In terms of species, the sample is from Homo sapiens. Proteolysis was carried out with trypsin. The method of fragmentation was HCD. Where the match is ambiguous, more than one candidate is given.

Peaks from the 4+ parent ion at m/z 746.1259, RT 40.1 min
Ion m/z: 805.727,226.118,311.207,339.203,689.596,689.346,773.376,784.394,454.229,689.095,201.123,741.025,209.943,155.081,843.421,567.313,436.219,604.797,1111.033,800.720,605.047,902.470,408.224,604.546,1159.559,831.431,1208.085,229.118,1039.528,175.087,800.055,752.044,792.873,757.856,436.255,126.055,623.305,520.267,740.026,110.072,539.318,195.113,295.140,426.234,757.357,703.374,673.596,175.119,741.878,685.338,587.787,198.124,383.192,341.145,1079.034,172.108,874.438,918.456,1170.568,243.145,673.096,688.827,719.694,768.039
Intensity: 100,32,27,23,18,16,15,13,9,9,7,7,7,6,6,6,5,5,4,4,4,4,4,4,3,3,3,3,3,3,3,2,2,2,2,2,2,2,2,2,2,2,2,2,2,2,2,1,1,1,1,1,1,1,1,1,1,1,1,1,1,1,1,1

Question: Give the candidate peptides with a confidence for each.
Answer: DLPGAIPPPM(ox)SAAHQLQAMHAQSAELQR (0.99)

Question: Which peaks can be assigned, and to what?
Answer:
110.07,immonium H
155.08,int PG
175.12,y1+
195.11,int PP
201.12,a2+
226.12,int PGA
229.12,b2+
339.20,int LPGA
383.19,b4+
426.23,a5+
436.22,b5-H2O+
436.26,int PGAIP
454.23,b5+
520.27,y9++
539.32,a6+
567.31,b6+
685.34,y12++
689.10,y26++++
689.35,y26++++ 13C
689.60,y26++++ 13C2
703.37,y6+
741.03,y20+++
741.88,y13++
773.38,y21+++
805.73,y22+++
831.43,y7+
843.42,y23+++
874.44,y15++
902.47,y8+
918.46,y26+++
1039.53,y9+
1079.03,y20-CH4SO++
1111.03,y20++
1159.56,y21++
1170.57,y10+
1208.09,y22++